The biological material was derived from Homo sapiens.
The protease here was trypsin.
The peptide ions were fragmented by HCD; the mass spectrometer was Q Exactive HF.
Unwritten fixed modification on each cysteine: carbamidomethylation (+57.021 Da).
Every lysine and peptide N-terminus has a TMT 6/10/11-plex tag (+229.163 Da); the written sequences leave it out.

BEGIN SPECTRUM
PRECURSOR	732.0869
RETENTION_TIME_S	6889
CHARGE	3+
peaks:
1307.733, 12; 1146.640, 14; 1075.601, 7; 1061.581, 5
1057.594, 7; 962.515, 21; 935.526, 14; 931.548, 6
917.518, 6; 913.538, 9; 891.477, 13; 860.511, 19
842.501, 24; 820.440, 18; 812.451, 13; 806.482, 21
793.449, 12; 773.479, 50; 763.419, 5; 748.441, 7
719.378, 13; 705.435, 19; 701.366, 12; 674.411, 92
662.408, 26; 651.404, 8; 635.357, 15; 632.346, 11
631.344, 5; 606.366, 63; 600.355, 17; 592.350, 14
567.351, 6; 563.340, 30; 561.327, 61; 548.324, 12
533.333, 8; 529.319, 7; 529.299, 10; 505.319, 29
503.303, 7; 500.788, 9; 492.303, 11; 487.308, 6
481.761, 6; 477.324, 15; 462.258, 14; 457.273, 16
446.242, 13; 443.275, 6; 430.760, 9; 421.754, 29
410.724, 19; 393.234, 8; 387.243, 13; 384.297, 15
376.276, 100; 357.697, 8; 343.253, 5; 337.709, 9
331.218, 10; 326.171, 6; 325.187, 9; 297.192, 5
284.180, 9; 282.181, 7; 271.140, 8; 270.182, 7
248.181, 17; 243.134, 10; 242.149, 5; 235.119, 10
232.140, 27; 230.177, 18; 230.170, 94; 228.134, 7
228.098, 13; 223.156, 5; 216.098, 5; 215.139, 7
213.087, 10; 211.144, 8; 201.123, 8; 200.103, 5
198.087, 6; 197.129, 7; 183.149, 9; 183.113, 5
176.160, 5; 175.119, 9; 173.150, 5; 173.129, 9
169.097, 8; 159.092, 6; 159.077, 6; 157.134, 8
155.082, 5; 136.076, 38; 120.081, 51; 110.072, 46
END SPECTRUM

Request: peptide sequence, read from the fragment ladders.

Precursor at m/z 732.0869 and 3+, hence neutral mass 2193.239 Da.

y-ion series, C-terminus onward, starting at 19.018 (water plus a proton):
y1 376.276: +357.258 = K(+229.16)
y2 505.319: +129.043 = E
y3 606.366: +101.047 = T
y4 705.435: +99.069 = V
y5 806.482: +101.047 = T
y6 935.526: +129.044 = E
From the last y ion up to MH+: 1258.72 = a gap (residues unknown)

The b series goes from the N-terminus, and its starting value is a proton (1.007):
b1 331.218: +330.211 = T with the terminal +229.16
b2 462.258: +131.040 = M
b3 561.327: +99.069 = V
b4 674.411: +113.084 = L/I
b5 773.479: +99.068 = V
b6 860.511: +87.032 = S
b7 931.548: +71.037 = A
b9 1075.601: +144.053 = a gap that fits G + S (order open)
b10 1146.640: +71.039 = A

b 1146.640 plus y 935.526 differs from the neutral mass plus two protons by 113.09 = L/I

The steps fix TMVLVSA<144.053>ALETVTEK, where a mass stands for residues that they leave open. I and L are not distinguished.

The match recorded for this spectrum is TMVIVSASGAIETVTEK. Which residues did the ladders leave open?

Gap 144.053 -> SG (144.053)
Peptide mass: 2193.233 Da (calculated).

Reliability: very strong
Marked peaks: 198.087 -> int(ASG-H2O), 216.098 -> int(ASG), 230.170 -> whole tag, 242.149 -> int(GAI), 331.218 -> b1, 376.276 -> y1, 462.258 -> b2, 487.308 -> y2-H2O, 505.319 -> y2, 533.333 -> a3, 561.327 -> b3, 606.366 -> y3, 674.411 -> b4, 705.435 -> y4, 773.479 -> b5, 806.482 -> y5, 842.501 -> b6-H2O, 860.511 -> b6, 913.538 -> b7-H2O, 917.518 -> y6-H2O, 931.548 -> b7, 935.526 -> y6, 1057.594 -> b9-H2O, 1075.601 -> b9, 1146.640 -> b10
Another precursor seems to contribute: TATESFASDPILYRPVAVALDTK/4 at m/z 731.66, with 477.324 -> y2, 503.303 -> b3, 592.350 -> y3, 632.346 -> b4, 719.378 -> b5